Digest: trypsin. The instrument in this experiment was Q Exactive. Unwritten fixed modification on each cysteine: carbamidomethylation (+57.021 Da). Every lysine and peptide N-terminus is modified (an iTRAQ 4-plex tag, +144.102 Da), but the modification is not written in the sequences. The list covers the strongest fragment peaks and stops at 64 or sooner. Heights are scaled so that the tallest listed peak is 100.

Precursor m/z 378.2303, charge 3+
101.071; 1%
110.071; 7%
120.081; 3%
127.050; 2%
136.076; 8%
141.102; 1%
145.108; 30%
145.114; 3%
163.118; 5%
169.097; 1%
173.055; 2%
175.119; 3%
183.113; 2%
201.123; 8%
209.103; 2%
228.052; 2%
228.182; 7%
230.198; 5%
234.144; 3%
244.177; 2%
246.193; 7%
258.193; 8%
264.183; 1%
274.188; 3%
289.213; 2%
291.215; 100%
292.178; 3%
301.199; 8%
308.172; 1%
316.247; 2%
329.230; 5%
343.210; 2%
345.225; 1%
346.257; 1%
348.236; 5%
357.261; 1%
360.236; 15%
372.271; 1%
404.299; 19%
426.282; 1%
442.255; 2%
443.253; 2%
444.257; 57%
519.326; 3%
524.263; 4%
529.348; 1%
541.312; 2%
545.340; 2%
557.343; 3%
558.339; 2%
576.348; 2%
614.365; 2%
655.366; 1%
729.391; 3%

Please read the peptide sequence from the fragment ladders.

Precursor m/z 378.2303, charge 3+, neutral mass 1131.669 Da.

y series from the C-terminal end, starting value H2O + H+ (19.018):
y1 291.215: +272.197 = K(+144.10)
y2 404.299: +113.084 = L/I
y3 519.326: +115.027 = D
y4 576.348: +57.022 = G
Delta (MH+ - last y): 556.33 = residues left unassigned

b-ion series, N-terminus onward, starting at 1.007 (a proton):
b1 258.193: +257.186 = L/I with the terminal +144.10
b2 329.230: +71.037 = A
b3 444.257: +115.027 = D
b4 557.343: +113.086 = L/I
b5 614.365: +57.022 = G
b6 729.391: +115.026 = D
The last b ion falls 385.27 short of MH+ minus water, which corresponds to tentatively K(+144.10) + L/I, order unknown

This spectrum was matched to IADLGDIK, which has a computed mass of 1131.674 Da. Note that the steps do not separate L from I.

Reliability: very high, 99%
Peak identities: cleaved tag = 145.108 | internal GD = 173.055 | a1+ = 230.198 | b1+ = 258.193 | y1-NH3+ = 274.188 | y1+ = 291.215 | b2+ = 329.230 | y2+ = 404.299 | b3+ = 444.257 | y3+ = 519.326 | a4+ = 529.348 | b4+ = 557.343 | y4-H2O+ = 558.339 | y4+ = 576.348 | b5+ = 614.365 | b6+ = 729.391